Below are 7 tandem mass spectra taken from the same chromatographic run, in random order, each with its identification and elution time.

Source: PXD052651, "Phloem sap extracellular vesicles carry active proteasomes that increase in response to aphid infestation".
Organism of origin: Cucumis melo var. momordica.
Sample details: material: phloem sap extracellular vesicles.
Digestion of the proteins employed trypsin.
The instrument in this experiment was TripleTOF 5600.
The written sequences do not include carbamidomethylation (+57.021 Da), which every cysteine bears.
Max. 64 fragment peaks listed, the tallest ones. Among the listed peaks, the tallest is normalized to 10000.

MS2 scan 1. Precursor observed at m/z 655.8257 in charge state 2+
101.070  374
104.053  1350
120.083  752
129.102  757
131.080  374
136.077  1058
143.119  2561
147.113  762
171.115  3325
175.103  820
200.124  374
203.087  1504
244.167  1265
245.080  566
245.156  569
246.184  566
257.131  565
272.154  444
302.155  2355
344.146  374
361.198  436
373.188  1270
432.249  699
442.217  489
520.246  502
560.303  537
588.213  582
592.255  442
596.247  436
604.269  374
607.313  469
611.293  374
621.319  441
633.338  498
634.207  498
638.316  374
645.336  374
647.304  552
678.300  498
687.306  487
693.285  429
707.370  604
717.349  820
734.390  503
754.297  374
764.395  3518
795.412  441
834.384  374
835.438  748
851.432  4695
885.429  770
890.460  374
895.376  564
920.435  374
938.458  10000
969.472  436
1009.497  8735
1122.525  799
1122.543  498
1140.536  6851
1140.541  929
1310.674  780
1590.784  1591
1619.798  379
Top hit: AVMASSGFQADVK
How sure: 99%
Marked peaks:
101.070  374 "Imm-Q"
104.053  1350 "Imm-M"
120.083  752 "Imm-F"
129.102  757 "y1-H2O"
131.080  374 "unknown"
136.077  1058 "unknown"
143.119  2561 "a2"
147.113  762 "y1"
171.115  3325 "b2"
175.103  820 "unknown"
200.124  374 "unknown"
203.087  1504 "int. MA"
244.167  1265 "unknown"
245.080  566 "unknown"
245.156  569 "unknown"
246.184  566 "y2"
257.131  565 "unknown"
272.154  444 "unknown"
302.155  2355 "b3"
344.146  374 "unknown"
361.198  436 "unknown"
373.188  1270 "b4"
432.249  699 "y4"
442.217  489 "b5-H2O"
520.246  502 "unknown"
560.303  537 "y5"
588.213  582 "unknown"
592.255  442 "unknown"
596.247  436 "unknown"
604.269  374 "b7"
607.313  469 "unknown"
611.293  374 "y12-H2O 2+"
621.319  441 "unknown"
633.338  498 "unknown"
634.207  498 "unknown"
638.316  374 "unknown"
645.336  374 "unknown"
647.304  552 "precursor-NH3 2+"
678.300  498 "unknown"
687.306  487 "unknown"
693.285  429 "unknown"
707.370  604 "y6"
717.349  820 "unknown"
734.390  503 "unknown"
754.297  374 "unknown"
764.395  3518 "y7"
795.412  441 "unknown"
834.384  374 "y8-NH3"
835.438  748 "unknown"
851.432  4695 "y8"
885.429  770 "unknown"
890.460  374 "unknown"
895.376  564 "unknown"
920.435  374 "y9-H2O"
938.458  10000 "y9"
969.472  436 "unknown"
1009.497  8735 "y10"
1122.525  799 "y11-H2O"
1122.543  498 "unknown"
1140.536  6851 "y11"
1140.541  929 "unknown"
1310.674  780 "unknown"
1590.784  1591 "unknown"
1619.798  379 "unknown"
Retention time: 24.8 min

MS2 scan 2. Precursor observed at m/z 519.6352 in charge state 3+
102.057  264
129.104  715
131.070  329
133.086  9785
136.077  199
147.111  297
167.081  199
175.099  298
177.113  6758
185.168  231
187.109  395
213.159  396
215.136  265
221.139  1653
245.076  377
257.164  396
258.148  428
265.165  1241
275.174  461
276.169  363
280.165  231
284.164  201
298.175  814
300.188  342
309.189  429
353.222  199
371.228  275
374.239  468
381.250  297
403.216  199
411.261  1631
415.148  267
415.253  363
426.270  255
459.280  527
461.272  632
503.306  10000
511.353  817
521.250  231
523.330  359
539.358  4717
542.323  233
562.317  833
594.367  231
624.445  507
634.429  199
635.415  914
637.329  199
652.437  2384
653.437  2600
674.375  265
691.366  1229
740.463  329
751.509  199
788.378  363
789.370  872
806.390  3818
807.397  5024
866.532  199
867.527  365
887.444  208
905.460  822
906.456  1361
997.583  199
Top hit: KLPSILVDETSVQK
How sure: 99%
Marked peaks:
102.057  264 "Imm-E"
129.104  715 "unknown"
131.070  329 "unknown"
133.086  9785 "unknown"
136.077  199 "unknown"
147.111  297 "y1"
167.081  199 "unknown"
175.099  298 "unknown"
177.113  6758 "unknown"
185.168  231 "unknown"
187.109  395 "unknown"
213.159  396 "unknown"
215.136  265 "unknown"
221.139  1653 "unknown"
245.076  377 "unknown"
257.164  396 "unknown"
258.148  428 "y2-NH3"
265.165  1241 "unknown"
275.174  461 "y2"
276.169  363 "unknown"
280.165  231 "int. LPS-H2O"
284.164  201 "unknown"
298.175  814 "int. LPS"
300.188  342 "unknown"
309.189  429 "unknown"
353.222  199 "unknown"
371.228  275 "unknown"
374.239  468 "y3"
381.250  297 "unknown"
403.216  199 "unknown"
411.261  1631 "int. LPSI"
415.148  267 "unknown"
415.253  363 "unknown"
426.270  255 "b4"
459.280  527 "unknown"
461.272  632 "y4"
503.306  10000 "unknown"
511.353  817 "unknown"
521.250  231 "unknown"
523.330  359 "unknown"
539.358  4717 "b5"
542.323  233 "unknown"
562.317  833 "y5"
594.367  231 "unknown"
624.445  507 "a6"
634.429  199 "b6-H2O"
635.415  914 "b6-NH3"
637.329  199 "unknown"
652.437  2384 "b6"
653.437  2600 "unknown"
674.375  265 "unknown"
691.366  1229 "y6"
740.463  329 "unknown"
751.509  199 "b7"
788.378  363 "y7-H2O"
789.370  872 "y7-NH3"
806.390  3818 "y7"
807.397  5024 "unknown"
866.532  199 "b8"
867.527  365 "unknown"
887.444  208 "y8-H2O"
905.460  822 "y8"
906.456  1361 "unknown"
997.583  199 "unknown"
Retention time: 29.7 min

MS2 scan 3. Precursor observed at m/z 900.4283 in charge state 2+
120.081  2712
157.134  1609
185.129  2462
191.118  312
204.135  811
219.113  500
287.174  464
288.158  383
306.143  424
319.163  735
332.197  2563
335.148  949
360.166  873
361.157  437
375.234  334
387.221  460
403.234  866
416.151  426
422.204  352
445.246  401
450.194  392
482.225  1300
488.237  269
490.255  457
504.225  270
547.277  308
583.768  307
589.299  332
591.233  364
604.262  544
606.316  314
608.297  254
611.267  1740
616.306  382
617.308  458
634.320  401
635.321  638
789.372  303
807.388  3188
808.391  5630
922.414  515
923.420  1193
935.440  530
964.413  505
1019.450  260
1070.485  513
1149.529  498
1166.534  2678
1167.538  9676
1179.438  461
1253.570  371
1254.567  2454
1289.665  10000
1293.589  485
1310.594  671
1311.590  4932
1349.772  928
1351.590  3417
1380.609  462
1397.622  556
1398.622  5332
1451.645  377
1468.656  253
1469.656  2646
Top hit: AIFASGSPFDPVEYDGK
How sure: 99%
Marked peaks:
120.081  2712 "Imm-F"
157.134  1609 "a2"
185.129  2462 "b2"
191.118  312 "unknown"
204.135  811 "y2"
219.113  500 "unknown"
287.174  464 "unknown"
288.158  383 "unknown"
306.143  424 "int. FAS"
319.163  735 "y3"
332.197  2563 "b3"
335.148  949 "unknown"
360.166  873 "unknown"
361.157  437 "unknown"
375.234  334 "unknown"
387.221  460 "unknown"
403.234  866 "b4"
416.151  426 "unknown"
422.204  352 "unknown"
445.246  401 "unknown"
450.194  392 "unknown"
482.225  1300 "y4"
488.237  269 "unknown"
490.255  457 "unknown"
504.225  270 "unknown"
547.277  308 "unknown"
583.768  307 "y10 2+"
589.299  332 "unknown"
591.233  364 "unknown"
604.262  544 "int. PVEYD"
606.316  314 "unknown"
608.297  254 "unknown"
611.267  1740 "y5"
616.306  382 "b7-H2O"
617.308  458 "unknown"
634.320  401 "b7"
635.321  638 "unknown"
789.372  303 "y7-H2O"
807.388  3188 "y7"
808.391  5630 "unknown"
922.414  515 "y8"
923.420  1193 "unknown"
935.440  530 "unknown"
964.413  505 "unknown"
1019.450  260 "unknown"
1070.485  513 "unknown"
1149.529  498 "unknown"
1166.534  2678 "y10"
1167.538  9676 "unknown"
1179.438  461 "unknown"
1253.570  371 "y11"
1254.567  2454 "unknown"
1289.665  10000 "unknown"
1293.589  485 "unknown"
1310.594  671 "y12"
1311.590  4932 "unknown"
1349.772  928 "unknown"
1351.590  3417 "unknown"
1380.609  462 "unknown"
1397.622  556 "y13"
1398.622  5332 "unknown"
1451.645  377 "y14-NH3"
1468.656  253 "y14"
1469.656  2646 "unknown"
Retention time: 36.0 min

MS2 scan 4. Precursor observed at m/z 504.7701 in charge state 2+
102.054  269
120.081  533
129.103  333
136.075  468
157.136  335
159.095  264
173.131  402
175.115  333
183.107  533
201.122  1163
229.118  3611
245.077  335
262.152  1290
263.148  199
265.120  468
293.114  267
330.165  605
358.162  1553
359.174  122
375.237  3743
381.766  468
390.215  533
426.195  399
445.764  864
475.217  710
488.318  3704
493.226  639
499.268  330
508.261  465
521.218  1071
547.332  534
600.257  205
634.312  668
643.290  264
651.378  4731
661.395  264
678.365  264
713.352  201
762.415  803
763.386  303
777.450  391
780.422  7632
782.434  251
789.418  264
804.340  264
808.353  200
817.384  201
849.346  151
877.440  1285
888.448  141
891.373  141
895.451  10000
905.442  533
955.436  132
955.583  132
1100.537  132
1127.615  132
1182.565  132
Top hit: LDEYLLSR
How sure: 99%
Marked peaks:
102.054  269 "Imm-E"
120.081  533 "unknown"
129.103  333 "unknown"
136.075  468 "Imm-Y"
157.136  335 "unknown"
159.095  264 "unknown"
173.131  402 "unknown"
175.115  333 "y1"
183.107  533 "unknown"
201.122  1163 "a2"
229.118  3611 "b2"
245.077  335 "int. DE"
262.152  1290 "y2"
263.148  199 "unknown"
265.120  468 "int. EY-CO"
293.114  267 "int. EY"
330.165  605 "a3"
358.162  1553 "b3"
359.174  122 "unknown"
375.237  3743 "y3"
381.766  468 "unknown"
390.215  533 "unknown"
426.195  399 "unknown"
445.764  864 "unknown"
475.217  710 "unknown"
488.318  3704 "y4"
493.226  639 "a4"
499.268  330 "unknown"
508.261  465 "unknown"
521.218  1071 "b4"
547.332  534 "unknown"
600.257  205 "unknown"
634.312  668 "b5"
643.290  264 "unknown"
651.378  4731 "y5"
661.395  264 "unknown"
678.365  264 "unknown"
713.352  201 "unknown"
762.415  803 "y6-H2O"
763.386  303 "y6-NH3"
777.450  391 "unknown"
780.422  7632 "y6"
782.434  251 "unknown"
789.418  264 "unknown"
804.340  264 "unknown"
808.353  200 "unknown"
817.384  201 "unknown"
849.346  151 "unknown"
877.440  1285 "y7-H2O"
888.448  141 "unknown"
891.373  141 "unknown"
895.451  10000 "y7"
905.442  533 "unknown"
955.436  132 "unknown"
955.583  132 "unknown"
1100.537  132 "unknown"
1127.615  132 "unknown"
1182.565  132 "unknown"
Retention time: 28.0 min

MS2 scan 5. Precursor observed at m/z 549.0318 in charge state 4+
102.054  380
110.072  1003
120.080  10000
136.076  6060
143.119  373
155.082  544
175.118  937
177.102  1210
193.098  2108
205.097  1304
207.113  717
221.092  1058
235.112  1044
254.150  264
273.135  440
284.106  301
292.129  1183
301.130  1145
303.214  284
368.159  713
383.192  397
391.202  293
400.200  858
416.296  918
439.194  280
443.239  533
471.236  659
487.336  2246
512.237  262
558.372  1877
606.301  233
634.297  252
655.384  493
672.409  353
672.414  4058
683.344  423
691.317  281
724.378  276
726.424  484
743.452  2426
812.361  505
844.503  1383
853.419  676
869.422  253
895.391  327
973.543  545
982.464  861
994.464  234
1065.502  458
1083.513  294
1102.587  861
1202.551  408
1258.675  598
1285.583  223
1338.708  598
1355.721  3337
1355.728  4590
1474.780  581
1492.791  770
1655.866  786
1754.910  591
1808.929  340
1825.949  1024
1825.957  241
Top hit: FGYAVYHPGVEETANAALKR
How sure: 99%
Marked peaks:
102.054  380 "Imm-E"
110.072  1003 "Imm-H"
120.080  10000 "Imm-F"
136.076  6060 "Imm-Y"
143.119  373 "unknown"
155.082  544 "int. PG"
175.118  937 "y1"
177.102  1210 "a2"
193.098  2108 "int. GY-CO"
205.097  1304 "b2"
207.113  717 "unknown"
221.092  1058 "int. GY"
235.112  1044 "unknown"
254.150  264 "int. PGV"
273.135  440 "int. YH-CO"
284.106  301 "unknown"
292.129  1183 "int. GYA"
301.130  1145 "int. YH"
303.214  284 "y2"
368.159  713 "b3"
383.192  397 "int. PGVE"
391.202  293 "unknown"
400.200  858 "int. VYH"
416.296  918 "y3"
439.194  280 "b4"
443.239  533 "unknown"
471.236  659 "int. AVYH"
487.336  2246 "y4"
512.237  262 "int. PGVEE"
558.372  1877 "y5"
606.301  233 "unknown"
634.297  252 "unknown"
655.384  493 "y6-NH3"
672.409  353 "unknown"
672.414  4058 "y6"
683.344  423 "unknown"
691.317  281 "unknown"
724.378  276 "unknown"
726.424  484 "y7-NH3"
743.452  2426 "y7"
812.361  505 "unknown"
844.503  1383 "y8"
853.419  676 "unknown"
869.422  253 "unknown"
895.391  327 "unknown"
973.543  545 "y9"
982.464  861 "unknown"
994.464  234 "unknown"
1065.502  458 "unknown"
1083.513  294 "unknown"
1102.587  861 "y10"
1202.551  408 "unknown"
1258.675  598 "y12"
1285.583  223 "unknown"
1338.708  598 "y13-NH3"
1355.721  3337 "unknown"
1355.728  4590 "y13"
1474.780  581 "y14-H2O"
1492.791  770 "y14"
1655.866  786 "unknown"
1754.910  591 "y16"
1808.929  340 "y17-NH3"
1825.949  1024 "unknown"
1825.957  241 "y17"
Retention time: 27.1 min

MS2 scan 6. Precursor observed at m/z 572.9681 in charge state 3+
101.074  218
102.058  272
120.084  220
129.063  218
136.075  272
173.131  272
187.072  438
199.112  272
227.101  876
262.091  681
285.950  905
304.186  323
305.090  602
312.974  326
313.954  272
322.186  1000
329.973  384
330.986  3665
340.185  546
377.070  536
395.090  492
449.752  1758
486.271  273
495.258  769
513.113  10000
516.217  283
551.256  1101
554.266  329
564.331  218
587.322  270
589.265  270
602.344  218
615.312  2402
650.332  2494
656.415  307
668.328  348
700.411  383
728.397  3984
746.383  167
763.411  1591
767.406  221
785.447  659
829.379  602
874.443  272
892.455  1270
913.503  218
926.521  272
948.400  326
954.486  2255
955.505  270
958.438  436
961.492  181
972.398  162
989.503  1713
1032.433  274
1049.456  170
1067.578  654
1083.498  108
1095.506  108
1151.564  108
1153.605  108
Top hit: LRTDEIPEIVNDFR
How sure: 99%
Marked peaks:
101.074  218 "unknown"
102.058  272 "unknown"
120.084  220 "unknown"
129.063  218 "unknown"
136.075  272 "unknown"
173.131  272 "unknown"
187.072  438 "unknown"
199.112  272 "unknown"
227.101  876 "unknown"
262.091  681 "unknown"
285.950  905 "unknown"
304.186  323 "unknown"
305.090  602 "unknown"
312.974  326 "unknown"
313.954  272 "unknown"
322.186  1000 "y2"
329.973  384 "unknown"
330.986  3665 "unknown"
340.185  546 "unknown"
377.070  536 "unknown"
395.090  492 "unknown"
449.752  1758 "unknown"
486.271  273 "b4"
495.258  769 "y8 2+"
513.113  10000 "unknown"
516.217  283 "unknown"
551.256  1101 "y4"
554.266  329 "unknown"
564.331  218 "unknown"
587.322  270 "unknown"
589.265  270 "unknown"
602.344  218 "unknown"
615.312  2402 "b5"
650.332  2494 "y5"
656.415  307 "unknown"
668.328  348 "int. PEIVND"
700.411  383 "unknown"
728.397  3984 "b6"
746.383  167 "y6-NH3"
763.411  1591 "y6"
767.406  221 "unknown"
785.447  659 "unknown"
829.379  602 "unknown"
874.443  272 "y7-H2O"
892.455  1270 "y7"
913.503  218 "unknown"
926.521  272 "unknown"
948.400  326 "unknown"
954.486  2255 "b8"
955.505  270 "unknown"
958.438  436 "unknown"
961.492  181 "unknown"
972.398  162 "unknown"
989.503  1713 "y8"
1032.433  274 "unknown"
1049.456  170 "unknown"
1067.578  654 "b9"
1083.498  108 "unknown"
1095.506  108 "unknown"
1151.564  108 "unknown"
1153.605  108 "unknown"
Retention time: 35.8 min

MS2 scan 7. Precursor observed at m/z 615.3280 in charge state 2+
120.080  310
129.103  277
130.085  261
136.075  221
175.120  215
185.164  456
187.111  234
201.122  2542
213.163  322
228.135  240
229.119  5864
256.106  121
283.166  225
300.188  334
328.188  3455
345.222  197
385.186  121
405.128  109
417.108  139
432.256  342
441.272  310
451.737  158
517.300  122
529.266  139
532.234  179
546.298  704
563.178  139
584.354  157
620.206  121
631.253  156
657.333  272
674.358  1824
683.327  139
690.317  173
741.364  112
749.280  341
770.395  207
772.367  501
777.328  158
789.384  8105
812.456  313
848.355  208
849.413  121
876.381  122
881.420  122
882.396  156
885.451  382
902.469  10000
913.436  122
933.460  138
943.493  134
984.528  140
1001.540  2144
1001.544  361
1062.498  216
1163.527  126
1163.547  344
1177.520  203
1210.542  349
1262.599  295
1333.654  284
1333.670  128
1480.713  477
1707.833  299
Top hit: DLVIDQNSGLR
How sure: 99%
Marked peaks:
120.080  310 "unknown"
129.103  277 "unknown"
130.085  261 "unknown"
136.075  221 "unknown"
175.120  215 "y1"
185.164  456 "unknown"
187.111  234 "unknown"
201.122  2542 "a2"
213.163  322 "unknown"
228.135  240 "unknown"
229.119  5864 "b2"
256.106  121 "unknown"
283.166  225 "unknown"
300.188  334 "a3"
328.188  3455 "b3"
345.222  197 "y3"
385.186  121 "unknown"
405.128  109 "unknown"
417.108  139 "unknown"
432.256  342 "y4"
441.272  310 "b4"
451.737  158 "y8 2+"
517.300  122 "unknown"
529.266  139 "y5-NH3"
532.234  179 "unknown"
546.298  704 "y5"
563.178  139 "unknown"
584.354  157 "unknown"
620.206  121 "unknown"
631.253  156 "unknown"
657.333  272 "y6-NH3"
674.358  1824 "y6"
683.327  139 "unknown"
690.317  173 "unknown"
741.364  112 "unknown"
749.280  341 "unknown"
770.395  207 "unknown"
772.367  501 "y7-NH3"
777.328  158 "unknown"
789.384  8105 "y7"
812.456  313 "unknown"
848.355  208 "unknown"
849.413  121 "unknown"
876.381  122 "unknown"
881.420  122 "unknown"
882.396  156 "unknown"
885.451  382 "y8-NH3"
902.469  10000 "y8"
913.436  122 "unknown"
933.460  138 "unknown"
943.493  134 "unknown"
984.528  140 "y9-NH3"
1001.540  2144 "y9"
1001.544  361 "unknown"
1062.498  216 "unknown"
1163.527  126 "unknown"
1163.547  344 "unknown"
1177.520  203 "unknown"
1210.542  349 "unknown"
1262.599  295 "unknown"
1333.654  284 "unknown"
1333.670  128 "unknown"
1480.713  477 "unknown"
1707.833  299 "unknown"
Retention time: 27.1 min